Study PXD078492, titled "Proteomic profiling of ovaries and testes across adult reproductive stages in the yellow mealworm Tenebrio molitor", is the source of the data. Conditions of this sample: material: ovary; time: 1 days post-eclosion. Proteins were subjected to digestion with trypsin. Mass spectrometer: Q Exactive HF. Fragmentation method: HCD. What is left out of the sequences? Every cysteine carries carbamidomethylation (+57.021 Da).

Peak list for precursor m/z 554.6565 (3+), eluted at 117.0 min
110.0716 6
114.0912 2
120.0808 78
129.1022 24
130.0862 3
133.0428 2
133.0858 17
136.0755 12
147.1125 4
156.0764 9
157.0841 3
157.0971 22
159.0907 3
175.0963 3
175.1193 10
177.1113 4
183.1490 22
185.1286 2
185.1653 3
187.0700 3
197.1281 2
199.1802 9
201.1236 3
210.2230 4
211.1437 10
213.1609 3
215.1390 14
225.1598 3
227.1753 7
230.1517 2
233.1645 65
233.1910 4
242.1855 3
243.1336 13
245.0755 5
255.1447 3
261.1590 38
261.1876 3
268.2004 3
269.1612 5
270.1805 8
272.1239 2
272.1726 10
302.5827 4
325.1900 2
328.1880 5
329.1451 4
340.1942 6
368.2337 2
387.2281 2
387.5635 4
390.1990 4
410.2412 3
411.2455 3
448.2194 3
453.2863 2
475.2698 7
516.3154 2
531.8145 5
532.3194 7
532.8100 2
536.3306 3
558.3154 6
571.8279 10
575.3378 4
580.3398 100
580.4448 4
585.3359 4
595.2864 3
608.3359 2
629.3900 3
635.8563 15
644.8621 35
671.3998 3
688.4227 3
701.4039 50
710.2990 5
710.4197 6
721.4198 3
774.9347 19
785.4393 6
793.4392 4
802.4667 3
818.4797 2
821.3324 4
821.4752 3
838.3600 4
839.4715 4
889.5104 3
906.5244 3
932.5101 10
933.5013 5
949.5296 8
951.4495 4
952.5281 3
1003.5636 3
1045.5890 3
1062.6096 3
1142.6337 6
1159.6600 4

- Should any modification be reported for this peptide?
  No, none.

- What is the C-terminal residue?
  R = arginine.

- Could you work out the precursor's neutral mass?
  Applying (m/z − 1.00728) × 3 yields 1660.948 Da.

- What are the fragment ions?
  175.1193 y1, 272.1726 y2, 575.3378 y4, 688.4227 y5, 802.4667 y6, 949.5296 y7, 475.2698 y7^2+, 1062.6096 y8, 531.8145 y8^2+, 1159.6600 y9, 580.3398 y9^2+, 644.8621 y10^2+, 701.4039 y11^2+, 774.9347 y12^2+, 261.1590 b2, 255.1447 y2-NH3, 411.2455 y3-NH3, 558.3154 y4-NH3, 671.3998 y5-NH3, 785.4393 y6-NH3, 932.5101 y7-NH3, 1045.5890 y8-NH3, 1142.6337 y9-NH3, 571.8279 y9-NH3^2+, 635.8563 y10-H2O^2+, 233.1645 a2, 183.1490 PI-CO internal, 211.1437 PI internal, 215.1390 IE-CO internal, 243.1336 IE internal, 390.1990 FIE internal, 585.3359 PIFNL internal, 120.0808 imm F

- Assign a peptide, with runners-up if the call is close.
  LFIEPIFNLFRPR (99%)

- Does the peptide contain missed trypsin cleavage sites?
  Missed cleavages: none.

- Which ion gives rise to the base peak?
  The ion observed at m/z 580.3398 is y9^2+. It represents the last 9 residues (PIFNLFRPR), charge 2+.

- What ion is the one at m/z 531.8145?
  m/z 531.8145 is due to y8^2+, that is, the last 8 residues (IFNLFRPR), charge 2+.